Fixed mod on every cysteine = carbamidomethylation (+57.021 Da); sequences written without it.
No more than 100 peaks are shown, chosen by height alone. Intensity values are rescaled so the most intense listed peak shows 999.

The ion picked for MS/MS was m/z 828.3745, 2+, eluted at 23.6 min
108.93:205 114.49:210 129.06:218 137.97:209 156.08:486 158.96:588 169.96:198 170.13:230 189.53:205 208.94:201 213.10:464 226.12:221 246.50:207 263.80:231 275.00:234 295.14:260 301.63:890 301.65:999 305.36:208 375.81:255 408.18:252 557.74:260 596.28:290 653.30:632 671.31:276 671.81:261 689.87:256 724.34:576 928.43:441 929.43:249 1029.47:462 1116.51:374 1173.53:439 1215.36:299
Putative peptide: GEAGPAGSTGFAGPSGAAGH (confident)
Chemical formula: C69H102N22O26; Monoisotopic mass: 1654.7336 Da; Share of listed intensity explained: 44%; Backbone bonds with an ion: 10 of 19; Precursor neutral mass: 1654.734 Da; Cleavage: one end was not made by the enzyme; Order not fixed by the main ion series: G1-G4, P5-A6, G10-F11, P14-A18
Marked peaks: y8 = 653.30, y9 = 724.34, y1 = 156.08, y2 = 213.10, y12 = 1029.47, y11 = 928.43, y14 = 1173.53, y13 = 1116.51, y7 = 596.28, y16++ = 671.31, y16++ M+1 = 671.81, y11 M+1 = 929.43, int AGP = 226.12

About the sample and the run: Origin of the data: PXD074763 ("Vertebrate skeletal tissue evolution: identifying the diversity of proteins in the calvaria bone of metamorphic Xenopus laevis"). Sample organism: Xenopus laevis. The sample: material: calvaria bone (frontoparietal); time: stage NF60 (metamorphic tadpole). Digestion: trypsin. These are HCD spectra acquired on Q Exactive HF-X.